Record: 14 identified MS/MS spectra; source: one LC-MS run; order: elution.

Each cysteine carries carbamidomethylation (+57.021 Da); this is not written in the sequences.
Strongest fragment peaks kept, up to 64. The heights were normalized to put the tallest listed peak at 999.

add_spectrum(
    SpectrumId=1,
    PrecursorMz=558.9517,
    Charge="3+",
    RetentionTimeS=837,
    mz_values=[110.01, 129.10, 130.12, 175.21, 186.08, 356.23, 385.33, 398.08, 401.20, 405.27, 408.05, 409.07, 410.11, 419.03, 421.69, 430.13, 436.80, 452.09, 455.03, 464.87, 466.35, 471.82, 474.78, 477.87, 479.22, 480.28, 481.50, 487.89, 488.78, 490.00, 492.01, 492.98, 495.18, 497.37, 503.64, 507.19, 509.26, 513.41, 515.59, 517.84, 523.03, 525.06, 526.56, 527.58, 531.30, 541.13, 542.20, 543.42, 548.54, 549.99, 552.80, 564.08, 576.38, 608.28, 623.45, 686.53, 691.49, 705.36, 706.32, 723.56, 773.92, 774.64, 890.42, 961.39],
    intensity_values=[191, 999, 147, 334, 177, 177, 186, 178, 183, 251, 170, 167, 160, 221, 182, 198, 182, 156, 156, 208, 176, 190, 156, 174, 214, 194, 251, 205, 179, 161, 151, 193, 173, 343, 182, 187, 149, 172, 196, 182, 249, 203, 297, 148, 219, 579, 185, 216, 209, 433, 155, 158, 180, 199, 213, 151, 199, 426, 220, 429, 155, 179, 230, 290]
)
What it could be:
#1 KTAEAGGVAGKGQDGSGGK: 90%
Formula: C67H115N23O27
Calculated monoisotopic mass: 1673.8333 Da
Residues whose order the peaks leave open: A3-E4, A5-V8, G12-D14, G15-K19
Assigned peaks:
ion	m/z
y5	405.27
y8	705.36
y10	890.42
y11	961.39
y11(2+)	481.50
y15(2+)	623.45
y17(2+)	723.56
y18(2+)	773.92
b4	430.13
b10(2+)	421.69
y1-18	129.10
y8 M+1	706.32

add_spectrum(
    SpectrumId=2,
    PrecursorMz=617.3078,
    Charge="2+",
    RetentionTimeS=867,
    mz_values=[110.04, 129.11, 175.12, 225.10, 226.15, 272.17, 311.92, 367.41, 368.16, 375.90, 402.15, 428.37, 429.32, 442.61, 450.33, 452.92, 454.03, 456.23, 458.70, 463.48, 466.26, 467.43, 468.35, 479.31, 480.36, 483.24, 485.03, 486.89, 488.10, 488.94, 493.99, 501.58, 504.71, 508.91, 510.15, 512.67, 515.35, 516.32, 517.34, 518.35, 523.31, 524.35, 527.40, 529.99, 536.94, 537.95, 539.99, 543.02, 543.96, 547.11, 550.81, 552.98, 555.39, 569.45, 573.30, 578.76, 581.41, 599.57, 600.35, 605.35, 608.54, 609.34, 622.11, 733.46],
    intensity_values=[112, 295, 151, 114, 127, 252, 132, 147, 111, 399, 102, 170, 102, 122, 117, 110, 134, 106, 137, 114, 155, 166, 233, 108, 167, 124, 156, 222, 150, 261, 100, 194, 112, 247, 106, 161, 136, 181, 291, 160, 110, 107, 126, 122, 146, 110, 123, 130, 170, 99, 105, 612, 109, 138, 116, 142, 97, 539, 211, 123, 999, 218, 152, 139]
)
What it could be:
#1 EAGPEGAHGRPR: 99%
Formula: C50H80N20O17
Calculated monoisotopic mass: 1232.6010 Da
Residues whose order the peaks leave open: A2-E5, G6-G9
Assigned peaks:
ion	m/z
y1	175.12
y2	272.17
y3	428.37
y7(2+)	375.90
y11(2+)	552.98
b5-18	466.26
b6-18	523.31
a5	456.23
precursor-18(2+)	608.54
H immonium	110.04

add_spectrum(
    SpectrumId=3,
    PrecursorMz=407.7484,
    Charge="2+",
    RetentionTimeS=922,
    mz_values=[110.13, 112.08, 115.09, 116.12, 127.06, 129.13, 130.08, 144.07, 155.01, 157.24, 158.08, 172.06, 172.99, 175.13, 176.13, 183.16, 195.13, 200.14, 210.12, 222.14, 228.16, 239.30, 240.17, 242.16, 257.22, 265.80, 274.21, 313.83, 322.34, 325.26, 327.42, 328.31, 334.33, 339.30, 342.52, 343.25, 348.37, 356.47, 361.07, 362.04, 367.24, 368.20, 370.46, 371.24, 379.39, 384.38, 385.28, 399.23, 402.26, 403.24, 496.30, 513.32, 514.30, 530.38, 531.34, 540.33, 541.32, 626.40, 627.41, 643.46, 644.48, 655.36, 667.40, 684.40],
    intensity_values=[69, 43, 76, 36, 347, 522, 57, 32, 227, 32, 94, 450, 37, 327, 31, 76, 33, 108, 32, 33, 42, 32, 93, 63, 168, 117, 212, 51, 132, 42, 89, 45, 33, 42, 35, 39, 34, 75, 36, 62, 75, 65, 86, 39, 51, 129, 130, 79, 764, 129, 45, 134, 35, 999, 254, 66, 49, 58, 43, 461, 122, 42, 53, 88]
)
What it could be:
#1 GNLKQVR: 99%
Formula: C34H63N13O10
Calculated monoisotopic mass: 813.4821 Da
Residues whose order the peaks leave open: G1-N2
Assigned peaks:
ion	m/z
y1	175.13
y2	274.21
y3	402.26
y4	530.38
y4(2+)	265.80
y5	643.46
y5(2+)	322.34
b2	172.06
y1-17	158.08
y5-17	626.40
b2-17	155.01
a2	144.07
a3 or y2-17	257.22
y3-17 or a4	385.28
y4-17 or a5	513.32
y3 M+1	403.24
y4 M+1	531.34
y5 M+1	644.48

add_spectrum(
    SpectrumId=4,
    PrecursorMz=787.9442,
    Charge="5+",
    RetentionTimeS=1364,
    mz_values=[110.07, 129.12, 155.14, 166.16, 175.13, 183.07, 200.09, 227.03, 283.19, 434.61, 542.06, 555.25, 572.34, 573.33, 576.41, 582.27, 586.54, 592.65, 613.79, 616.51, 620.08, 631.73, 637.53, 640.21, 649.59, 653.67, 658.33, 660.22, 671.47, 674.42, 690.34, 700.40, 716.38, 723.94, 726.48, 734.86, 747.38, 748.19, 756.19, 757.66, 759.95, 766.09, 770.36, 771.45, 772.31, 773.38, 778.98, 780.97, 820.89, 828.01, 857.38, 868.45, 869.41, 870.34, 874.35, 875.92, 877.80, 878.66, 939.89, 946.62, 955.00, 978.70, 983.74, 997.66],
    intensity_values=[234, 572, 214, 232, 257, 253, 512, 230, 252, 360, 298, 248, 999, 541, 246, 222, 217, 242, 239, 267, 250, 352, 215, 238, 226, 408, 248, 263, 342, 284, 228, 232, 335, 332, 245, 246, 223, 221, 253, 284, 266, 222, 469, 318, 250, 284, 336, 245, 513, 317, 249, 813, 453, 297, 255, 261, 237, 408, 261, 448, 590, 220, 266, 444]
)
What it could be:
#1 AQEDGQDSEDGPRGGSSEELHDSPRDNSDPAKPGNER: 90%
Formula: C154H239N53O69
Calculated monoisotopic mass: 3934.6822 Da
Residues whose order the peaks leave open: A1-Q2, E3-L20, H21-P24, R25-S28, P30-A31, P33-E36
Assigned peaks:
ion	m/z
y1	175.13
y5	572.34
y6	700.40
y8	868.45
y9	983.74
y17(2+)	946.62
b2	200.09
b24(3+)	828.01
y5-17	555.25
b2-17	183.07
H immonium	110.07
y8 M+1	869.41

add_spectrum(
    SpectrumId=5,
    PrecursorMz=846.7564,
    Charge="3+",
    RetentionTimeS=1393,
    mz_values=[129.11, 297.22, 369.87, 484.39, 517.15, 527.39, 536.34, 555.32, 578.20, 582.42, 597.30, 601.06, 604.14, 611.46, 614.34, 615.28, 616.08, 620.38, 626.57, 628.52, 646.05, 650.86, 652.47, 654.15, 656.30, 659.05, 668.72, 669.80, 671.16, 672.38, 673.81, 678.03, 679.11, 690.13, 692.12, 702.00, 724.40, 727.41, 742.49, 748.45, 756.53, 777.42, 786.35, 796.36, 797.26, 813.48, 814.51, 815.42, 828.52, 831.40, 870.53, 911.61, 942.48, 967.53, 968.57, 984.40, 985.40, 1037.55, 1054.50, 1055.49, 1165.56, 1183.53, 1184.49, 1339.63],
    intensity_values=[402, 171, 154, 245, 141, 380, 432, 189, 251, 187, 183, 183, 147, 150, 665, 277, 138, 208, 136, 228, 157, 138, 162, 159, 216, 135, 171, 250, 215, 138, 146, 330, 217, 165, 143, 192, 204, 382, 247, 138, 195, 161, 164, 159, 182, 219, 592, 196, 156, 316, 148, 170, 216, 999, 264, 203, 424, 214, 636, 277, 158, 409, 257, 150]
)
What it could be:
#1 RPEATTASKEQGVESPGAQPASSPR: 99%
Formula: C104H172N34O40
Calculated monoisotopic mass: 2537.2470 Da
Residues whose order the peaks leave open: R1-T5, G12-V13, A21-R25
Assigned peaks:
ion	m/z
y5	517.15
y6	614.34
y7	742.49
y8	813.48
y9	870.53
y10	967.53
y10(2+)	484.39
y11	1054.50
y12	1183.53
y14	1339.63
b5	555.32
b6	656.30
b7	727.41
b8	814.51
b9	942.48
b10(2+)	536.34
y6-17	597.30
y7-18	724.40
y11-17	1037.55
y12-18	1165.56
b15-18(2+)	777.42
a1	129.11
b15(2+) or a8	786.35
b8-18 or y8-17	796.36
y6 M+1	615.28
b8 M+1	815.42
y10 M+1	968.57
y11 M+1	1055.49
y12 M+1	1184.49

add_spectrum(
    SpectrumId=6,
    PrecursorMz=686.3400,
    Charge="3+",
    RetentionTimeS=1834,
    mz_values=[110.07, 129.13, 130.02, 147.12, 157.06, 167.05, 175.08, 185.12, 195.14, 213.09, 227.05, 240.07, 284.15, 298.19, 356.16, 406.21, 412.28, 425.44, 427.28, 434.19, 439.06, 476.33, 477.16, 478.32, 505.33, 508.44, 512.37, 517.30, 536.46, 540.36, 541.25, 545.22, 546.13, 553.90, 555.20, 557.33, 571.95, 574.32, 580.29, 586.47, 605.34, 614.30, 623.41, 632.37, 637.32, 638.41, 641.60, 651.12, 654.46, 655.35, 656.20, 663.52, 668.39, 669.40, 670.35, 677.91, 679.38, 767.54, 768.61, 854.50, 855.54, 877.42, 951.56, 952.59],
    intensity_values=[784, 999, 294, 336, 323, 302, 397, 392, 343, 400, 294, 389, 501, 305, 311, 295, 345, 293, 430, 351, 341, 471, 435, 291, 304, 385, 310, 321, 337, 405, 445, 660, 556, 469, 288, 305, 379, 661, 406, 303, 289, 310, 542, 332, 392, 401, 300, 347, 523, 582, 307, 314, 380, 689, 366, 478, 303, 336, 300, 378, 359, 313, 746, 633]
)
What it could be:
#1 EQGHKGQEPDPSLLEQHK: 99%
Formula: C87H137N27O31
Calculated monoisotopic mass: 2055.9974 Da
Residues whose order the peaks leave open: E1-H4, Q7-D10
Assigned peaks:
ion	m/z
y1	147.12
y2	284.15
y3	412.28
y4	541.25
y5	654.46
y6	767.54
y7	854.50
y8	951.56
b4(2+)	227.05
b5	580.29
b6	637.32
b10(2+)	553.90
y1-18	129.13
H immonium	110.07

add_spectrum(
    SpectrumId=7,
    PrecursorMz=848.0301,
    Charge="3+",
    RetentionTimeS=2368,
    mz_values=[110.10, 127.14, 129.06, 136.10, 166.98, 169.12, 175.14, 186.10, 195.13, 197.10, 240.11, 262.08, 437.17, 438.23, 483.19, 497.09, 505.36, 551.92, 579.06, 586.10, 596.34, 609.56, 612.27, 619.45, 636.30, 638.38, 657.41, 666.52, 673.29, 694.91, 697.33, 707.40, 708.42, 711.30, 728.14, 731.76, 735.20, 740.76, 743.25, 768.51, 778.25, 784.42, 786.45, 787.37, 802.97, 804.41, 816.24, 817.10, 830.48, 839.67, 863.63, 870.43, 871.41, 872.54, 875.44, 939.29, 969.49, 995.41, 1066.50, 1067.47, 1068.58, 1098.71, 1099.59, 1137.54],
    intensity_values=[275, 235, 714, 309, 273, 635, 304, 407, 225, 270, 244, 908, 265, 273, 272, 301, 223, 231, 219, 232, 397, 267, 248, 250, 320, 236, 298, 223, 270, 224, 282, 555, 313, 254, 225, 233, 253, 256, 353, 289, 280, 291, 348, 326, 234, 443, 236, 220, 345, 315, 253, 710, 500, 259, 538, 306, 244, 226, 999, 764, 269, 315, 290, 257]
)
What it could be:
#1 GQNTDSAEQSQGSDAPVYAMQDSR: 90%
Formula: C100H156N32O44S
Calculated monoisotopic mass: 2541.0674 Da
Residues whose order the peaks leave open: G1-Q2, N3-D14, Q21-D22
Assigned peaks:
ion	m/z
y1	175.14
y2	262.08
y4	505.36
y5	636.30
y6	707.40
y7	870.43
y8	969.49
y9	1066.50
y10	1137.54
b2	186.10
b2-17	169.12
Y immonium	136.10
y6 M+1	708.42
y7 M+1	871.41
y9 M+1	1067.47

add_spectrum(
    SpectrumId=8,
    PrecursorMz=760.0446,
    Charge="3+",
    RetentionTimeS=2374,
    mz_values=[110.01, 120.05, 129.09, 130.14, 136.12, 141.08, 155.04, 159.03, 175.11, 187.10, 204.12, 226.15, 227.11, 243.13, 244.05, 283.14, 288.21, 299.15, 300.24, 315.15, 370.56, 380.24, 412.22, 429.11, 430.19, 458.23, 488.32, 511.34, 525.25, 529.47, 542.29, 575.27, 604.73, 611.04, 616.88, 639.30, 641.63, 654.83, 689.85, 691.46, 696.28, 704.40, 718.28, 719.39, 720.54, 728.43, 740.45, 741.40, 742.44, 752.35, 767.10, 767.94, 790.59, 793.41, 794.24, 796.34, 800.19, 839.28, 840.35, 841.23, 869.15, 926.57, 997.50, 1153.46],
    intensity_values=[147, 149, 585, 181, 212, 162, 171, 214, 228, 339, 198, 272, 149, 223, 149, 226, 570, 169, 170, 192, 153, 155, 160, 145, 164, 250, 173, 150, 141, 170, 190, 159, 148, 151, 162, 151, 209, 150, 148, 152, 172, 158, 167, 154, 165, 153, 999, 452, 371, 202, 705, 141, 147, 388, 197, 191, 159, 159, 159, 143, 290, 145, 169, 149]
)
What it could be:
#1 GEAGNIGFPGPKGPSGDPGKPGER: 98%
Formula: C98H152N30O33
Calculated monoisotopic mass: 2277.1138 Da
Residues whose order the peaks leave open: G1-E2, A3-G4, G7-F8, P9-G10, G13-D17, P18-K20, P21-E23
Assigned peaks:
ion	m/z
y1	175.11
y4	458.23
y7	740.45
y12	1153.46
y13(2+)	641.63
y14(2+)	689.85
y16(2+)	767.10
y18(2+)	869.15
b2	187.10
b4	315.15
b5	429.11
b6	542.29
b11	997.50
b6-17	525.25
a2	159.03
y15(2+) or a8	718.28
F immonium	120.05
y7 M+1	741.40

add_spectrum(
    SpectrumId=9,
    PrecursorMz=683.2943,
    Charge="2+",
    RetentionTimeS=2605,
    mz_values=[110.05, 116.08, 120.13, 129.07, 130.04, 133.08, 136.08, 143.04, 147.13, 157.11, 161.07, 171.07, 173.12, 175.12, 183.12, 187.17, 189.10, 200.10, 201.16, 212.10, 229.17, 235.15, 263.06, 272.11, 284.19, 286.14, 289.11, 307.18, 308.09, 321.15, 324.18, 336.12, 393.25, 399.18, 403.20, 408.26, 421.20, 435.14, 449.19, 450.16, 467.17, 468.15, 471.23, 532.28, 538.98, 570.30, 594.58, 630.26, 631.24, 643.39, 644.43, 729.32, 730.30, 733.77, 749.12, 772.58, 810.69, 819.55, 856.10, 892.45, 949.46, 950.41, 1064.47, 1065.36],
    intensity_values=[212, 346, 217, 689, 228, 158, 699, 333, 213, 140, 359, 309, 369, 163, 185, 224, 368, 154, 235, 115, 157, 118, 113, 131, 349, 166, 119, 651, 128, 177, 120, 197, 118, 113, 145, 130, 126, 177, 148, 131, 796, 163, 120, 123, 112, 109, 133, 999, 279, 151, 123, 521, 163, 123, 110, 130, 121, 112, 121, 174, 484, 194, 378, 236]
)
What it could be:
#1 STLDGYVYCCK: 99%
Formula: C58H88N14O20S2
Calculated monoisotopic mass: 1364.5741 Da
Residues whose order the peaks leave open: S1-T2
Assigned peaks:
ion	m/z
y1	147.13
y2	307.18
y3	467.17
y4	630.26
y5	729.32
y6	892.45
y7	949.46
y8	1064.47
b2	189.10
y1-18	129.07
y2-18	289.11
y3-18	449.19
b2-18	171.07
b3-18	284.19
b4-18	399.18
a2	161.07
Y immonium	136.08
y3 M+1	468.15
y4 M+1	631.24
y5 M+1	730.30
y7 M+1	950.41
y8 M+1	1065.36

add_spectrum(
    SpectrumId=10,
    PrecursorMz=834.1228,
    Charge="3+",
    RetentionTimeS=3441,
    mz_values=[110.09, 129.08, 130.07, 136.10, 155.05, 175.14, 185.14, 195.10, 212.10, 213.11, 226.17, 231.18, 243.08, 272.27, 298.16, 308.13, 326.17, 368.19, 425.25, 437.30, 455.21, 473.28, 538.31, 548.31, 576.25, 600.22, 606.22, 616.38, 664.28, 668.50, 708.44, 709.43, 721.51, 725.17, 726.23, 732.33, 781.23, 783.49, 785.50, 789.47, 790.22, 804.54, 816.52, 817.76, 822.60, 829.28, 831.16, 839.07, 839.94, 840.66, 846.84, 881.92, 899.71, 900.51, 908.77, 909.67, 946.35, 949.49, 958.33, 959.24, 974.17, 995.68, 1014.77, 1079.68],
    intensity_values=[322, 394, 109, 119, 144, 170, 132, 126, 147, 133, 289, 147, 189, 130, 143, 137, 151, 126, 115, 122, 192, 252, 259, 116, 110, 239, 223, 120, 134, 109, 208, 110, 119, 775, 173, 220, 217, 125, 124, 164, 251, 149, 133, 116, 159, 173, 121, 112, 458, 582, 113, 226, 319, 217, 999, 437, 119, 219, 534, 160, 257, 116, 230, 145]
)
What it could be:
#1 ETIELVHTEPTNVAQLPSRIPR: 90%
Formula: C109H182N32O35
Calculated monoisotopic mass: 2499.3445 Da
Residues whose order the peaks leave open: E1-T2, I3-E4, P10-V13, A14-I20
Assigned peaks:
ion	m/z
y1	175.14
y2	272.27
y13(2+)	725.17
y14(2+)	789.47
y15(2+)	839.94
y16(2+)	908.77
y16(3+)	606.22
y17(2+)	958.33
y18(2+)	1014.77
b2	231.18
b4	473.28
b7	822.60
b13(2+)	732.33
y3-17	368.19
y6-17	708.44
y16-18(2+)	899.71
b3-18	326.17
b4-18	455.21
H immonium	110.09
y6-17 M+1	709.43

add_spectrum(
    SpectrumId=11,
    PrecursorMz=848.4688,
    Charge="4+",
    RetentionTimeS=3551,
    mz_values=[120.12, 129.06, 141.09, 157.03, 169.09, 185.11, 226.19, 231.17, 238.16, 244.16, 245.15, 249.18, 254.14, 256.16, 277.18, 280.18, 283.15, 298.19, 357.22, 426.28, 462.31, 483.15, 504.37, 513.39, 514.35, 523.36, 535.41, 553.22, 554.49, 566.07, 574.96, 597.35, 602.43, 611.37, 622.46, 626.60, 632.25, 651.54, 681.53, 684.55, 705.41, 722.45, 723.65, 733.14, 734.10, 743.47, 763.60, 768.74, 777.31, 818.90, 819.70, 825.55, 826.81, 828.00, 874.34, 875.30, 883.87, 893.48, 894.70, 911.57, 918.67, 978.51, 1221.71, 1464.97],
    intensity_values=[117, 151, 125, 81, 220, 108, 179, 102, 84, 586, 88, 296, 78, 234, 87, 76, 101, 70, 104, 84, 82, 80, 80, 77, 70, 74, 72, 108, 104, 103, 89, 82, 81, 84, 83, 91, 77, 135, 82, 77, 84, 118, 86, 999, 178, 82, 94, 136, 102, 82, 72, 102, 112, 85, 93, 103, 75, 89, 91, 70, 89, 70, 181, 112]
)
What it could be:
#1 EFPASPSIKPVTTSLAQTAPPSLQKAPSTTIPK: 90%
Formula: C153H252N38O48
Calculated monoisotopic mass: 3389.8446 Da
Residues whose order the peaks leave open: E1-F2, P3-L15, A16-Q17, T18-A19, P21-A26, P27-S28, P32-K33
Assigned peaks:
ion	m/z
y2	244.16
y3	357.22
y5(2+)	280.18
y7	743.47
y13(2+)	684.55
y14(2+)	733.14
y16(2+)	818.90
y18(2+)	918.67
b2	277.18
b26(3+)	883.87
b29(3+)	978.51
y1-18	129.06
y2-18	226.19
b6-18	611.37
a2	249.18
y14 or y29-18(2+)	1464.97
F immonium	120.12

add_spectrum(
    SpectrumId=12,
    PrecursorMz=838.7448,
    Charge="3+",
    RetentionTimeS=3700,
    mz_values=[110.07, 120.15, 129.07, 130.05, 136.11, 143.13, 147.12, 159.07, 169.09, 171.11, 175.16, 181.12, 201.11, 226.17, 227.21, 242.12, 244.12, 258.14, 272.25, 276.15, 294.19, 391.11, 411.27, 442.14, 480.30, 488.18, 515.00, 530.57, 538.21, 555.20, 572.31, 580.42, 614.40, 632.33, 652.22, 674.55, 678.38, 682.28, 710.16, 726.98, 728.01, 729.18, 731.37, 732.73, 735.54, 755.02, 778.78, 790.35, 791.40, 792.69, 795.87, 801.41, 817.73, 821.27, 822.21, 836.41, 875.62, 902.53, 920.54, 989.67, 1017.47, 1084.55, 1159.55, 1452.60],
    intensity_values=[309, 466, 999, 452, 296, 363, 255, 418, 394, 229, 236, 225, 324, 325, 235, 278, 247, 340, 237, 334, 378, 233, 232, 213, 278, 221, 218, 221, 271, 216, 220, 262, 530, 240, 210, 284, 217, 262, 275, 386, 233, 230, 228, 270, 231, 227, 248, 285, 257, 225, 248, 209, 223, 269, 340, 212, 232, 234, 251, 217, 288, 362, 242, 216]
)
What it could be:
#1 VADGM[+15.9949]AFGALLPCKECSGQLVFK: 90%
Formula: C110H176N28O33S3
Calculated monoisotopic mass: 2513.2117 Da
Residues whose order the peaks leave open: V1-A2, D3-A6, F7-G8, C13-V21
Assigned peaks:
ion	m/z
y1	147.12
y2	294.19
y11(2+)	678.38
y12	1452.60
y12(2+)	726.98
y15(2+)	875.62
y17(3+)	652.22
b2	171.11
b9	836.41
b12	1159.55
b12(2+)	580.42
y1-18	129.07
y2-18	276.15
y8-18	920.54
a2	143.13
a3	258.14
F immonium	120.15

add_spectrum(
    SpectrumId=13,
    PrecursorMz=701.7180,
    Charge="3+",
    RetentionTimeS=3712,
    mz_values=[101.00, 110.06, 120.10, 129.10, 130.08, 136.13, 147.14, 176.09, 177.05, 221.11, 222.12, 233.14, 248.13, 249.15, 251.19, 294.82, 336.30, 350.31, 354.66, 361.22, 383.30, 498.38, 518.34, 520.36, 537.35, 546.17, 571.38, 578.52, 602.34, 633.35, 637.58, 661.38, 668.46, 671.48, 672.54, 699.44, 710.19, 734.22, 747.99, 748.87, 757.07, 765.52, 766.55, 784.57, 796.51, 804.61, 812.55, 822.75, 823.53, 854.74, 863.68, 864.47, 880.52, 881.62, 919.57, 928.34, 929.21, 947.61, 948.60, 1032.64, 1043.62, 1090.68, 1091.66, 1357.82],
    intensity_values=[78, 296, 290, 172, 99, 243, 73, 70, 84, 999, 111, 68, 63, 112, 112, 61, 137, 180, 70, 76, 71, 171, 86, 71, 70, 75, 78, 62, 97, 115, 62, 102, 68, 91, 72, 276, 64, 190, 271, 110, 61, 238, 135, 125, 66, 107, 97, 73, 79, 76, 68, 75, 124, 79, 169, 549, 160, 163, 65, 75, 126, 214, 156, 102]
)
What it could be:
#1 TFPIRGFQIYDGPIHLTK: 99%
Formula: C100H151N25O25
Calculated monoisotopic mass: 2102.1313 Da
Residues whose order the peaks leave open: T1-F2, P3-Q8, G12-I14
Assigned peaks:
ion	m/z
y1	147.14
y2	248.13
y3	361.22
y4	498.38
y7	765.52
y7(2+)	383.30
y8	880.52
y9	1043.62
y16(2+)	928.34
b2	249.15
b8	947.61
y1-18	129.10
a2	221.11
H immonium	110.06
F immonium	120.10
Y immonium	136.13
y7 M+1	766.55
y8 M+1	881.62
b8 M+1	948.60

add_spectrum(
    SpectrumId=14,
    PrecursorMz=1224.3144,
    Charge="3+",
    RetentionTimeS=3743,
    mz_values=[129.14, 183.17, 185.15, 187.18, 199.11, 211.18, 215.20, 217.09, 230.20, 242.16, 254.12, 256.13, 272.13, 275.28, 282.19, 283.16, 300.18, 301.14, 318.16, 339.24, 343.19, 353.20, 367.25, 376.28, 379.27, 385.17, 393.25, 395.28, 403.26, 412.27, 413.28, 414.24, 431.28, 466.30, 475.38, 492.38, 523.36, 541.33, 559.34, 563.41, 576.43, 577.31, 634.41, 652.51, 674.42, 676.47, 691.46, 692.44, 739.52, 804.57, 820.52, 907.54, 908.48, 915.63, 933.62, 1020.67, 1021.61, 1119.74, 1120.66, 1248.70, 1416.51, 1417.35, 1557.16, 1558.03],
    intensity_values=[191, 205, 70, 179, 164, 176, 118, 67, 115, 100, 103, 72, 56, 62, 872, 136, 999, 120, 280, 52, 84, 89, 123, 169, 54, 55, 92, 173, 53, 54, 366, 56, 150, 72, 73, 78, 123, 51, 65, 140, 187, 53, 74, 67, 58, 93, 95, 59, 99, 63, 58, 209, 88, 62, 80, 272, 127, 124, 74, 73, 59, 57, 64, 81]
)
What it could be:
#1 DTTLQPLAPIALKESPSSQSASSLEVLSEDTVTKK: 90%
Formula: C158H268N40O59
Calculated monoisotopic mass: 3669.9200 Da
Residues whose order the peaks leave open: D1-T2, P6-A8, P9-L24
Assigned peaks:
ion	m/z
y2	275.28
y3	376.28
y4	475.38
y5	576.43
y6	691.46
y7	820.52
y8	907.54
y9	1020.67
y10	1119.74
y11	1248.70
y27(2+)	1416.51
y30(2+)	1557.16
b2	217.09
b3	318.16
b4	431.28
b5	559.34
y1-18	129.14
y6-17	674.42
b2-18	199.11
b3-18	300.18
b4-18	413.28
b5-18	541.33
a4	403.26
b4-18 M+1	414.24
y5 M+1	577.31
y8 M+1	908.48
y9 M+1	1021.61
y10 M+1	1120.66

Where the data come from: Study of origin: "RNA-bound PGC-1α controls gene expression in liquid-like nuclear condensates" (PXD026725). Derived from Mus musculus. enzyme=trypsin. MS2 resolution: low (0.5 m/z tolerance).